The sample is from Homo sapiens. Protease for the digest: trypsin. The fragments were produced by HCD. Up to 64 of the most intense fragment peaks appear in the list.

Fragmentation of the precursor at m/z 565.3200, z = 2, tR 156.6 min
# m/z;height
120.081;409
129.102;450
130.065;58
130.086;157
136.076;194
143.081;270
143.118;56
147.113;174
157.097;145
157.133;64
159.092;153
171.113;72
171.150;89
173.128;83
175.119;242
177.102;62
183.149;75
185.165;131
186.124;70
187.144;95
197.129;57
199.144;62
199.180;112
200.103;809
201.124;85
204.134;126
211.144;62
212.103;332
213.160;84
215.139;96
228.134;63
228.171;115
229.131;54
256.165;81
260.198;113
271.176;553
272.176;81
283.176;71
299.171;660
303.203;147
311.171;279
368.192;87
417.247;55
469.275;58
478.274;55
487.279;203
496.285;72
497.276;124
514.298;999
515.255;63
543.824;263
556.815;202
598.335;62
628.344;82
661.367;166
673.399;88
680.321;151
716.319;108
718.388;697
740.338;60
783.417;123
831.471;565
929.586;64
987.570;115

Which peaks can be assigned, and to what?
ion	m/z
y5	514.298
b2	200.103
y7	718.388
b3	299.171
y8	831.471
a3	271.176
y1-18	129.102
immonium F	120.081
internal PN	212.103
internal PNV	311.171
b1	143.081
y1	147.113
y6	661.367
y1-17	130.086
y3	303.203
internal GV	157.097
internal VI-28	185.165
y2	204.134
y5-17	497.276
y10	987.570
internal PNVG	368.192
internal VI	213.160
internal IG	171.113
y2-18	186.124
b6-18	598.335
b5	469.275
internal IG-28	143.118
y4	417.247

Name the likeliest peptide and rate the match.
(carb)-VGVIGFPNVGK, firm, 99%

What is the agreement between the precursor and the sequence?
Calculated m/z: 565.3218; error: -3.3 ppm.

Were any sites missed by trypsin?
The peptide contains none.

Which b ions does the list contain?
b1, b2, b3 and b5.